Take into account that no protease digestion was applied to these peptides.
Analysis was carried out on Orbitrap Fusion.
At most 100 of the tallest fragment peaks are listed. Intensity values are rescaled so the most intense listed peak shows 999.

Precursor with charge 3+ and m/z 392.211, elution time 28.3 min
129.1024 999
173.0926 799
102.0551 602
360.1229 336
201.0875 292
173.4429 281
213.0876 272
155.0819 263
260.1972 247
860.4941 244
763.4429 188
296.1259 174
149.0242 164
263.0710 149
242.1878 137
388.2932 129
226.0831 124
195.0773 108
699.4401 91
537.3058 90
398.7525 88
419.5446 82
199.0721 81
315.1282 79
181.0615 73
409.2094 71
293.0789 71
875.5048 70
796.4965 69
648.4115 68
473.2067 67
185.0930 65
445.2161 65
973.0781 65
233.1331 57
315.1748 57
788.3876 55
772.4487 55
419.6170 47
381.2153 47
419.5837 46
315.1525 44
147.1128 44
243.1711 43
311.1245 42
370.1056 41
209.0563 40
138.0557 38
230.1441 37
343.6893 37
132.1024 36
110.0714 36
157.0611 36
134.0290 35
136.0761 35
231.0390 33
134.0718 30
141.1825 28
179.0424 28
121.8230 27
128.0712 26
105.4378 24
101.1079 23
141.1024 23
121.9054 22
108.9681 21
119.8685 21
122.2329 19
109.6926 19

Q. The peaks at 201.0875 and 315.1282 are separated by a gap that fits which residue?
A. Taking the difference yields 114.0407, in agreement with asparagine (N), residue mass 114.0429.

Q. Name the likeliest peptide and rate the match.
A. AENPDM(ox)LKKL, 99%

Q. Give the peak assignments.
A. 101.1079 -> immonium K | 102.0551 -> immonium E | 132.1024 -> y1 | 173.0926 -> a2 | 201.0875 -> b2 | 242.1878 -> y2-H2O | 243.1711 -> y2-NH3 | 260.1972 -> y2 | 315.1282 -> b3 | 360.1229 -> internal PDM(ox) | 388.2932 -> y3 | 473.2067 -> internal PDM(ox)L | 648.4115 -> y5 | 699.4401 -> y6-CH4SO | 763.4429 -> y6 | 796.4965 -> y7-CH4SO | 860.4941 -> y7

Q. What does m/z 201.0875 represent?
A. At m/z 201.0875: b2, corresponding to the first 2 residues (AE), charge 1+.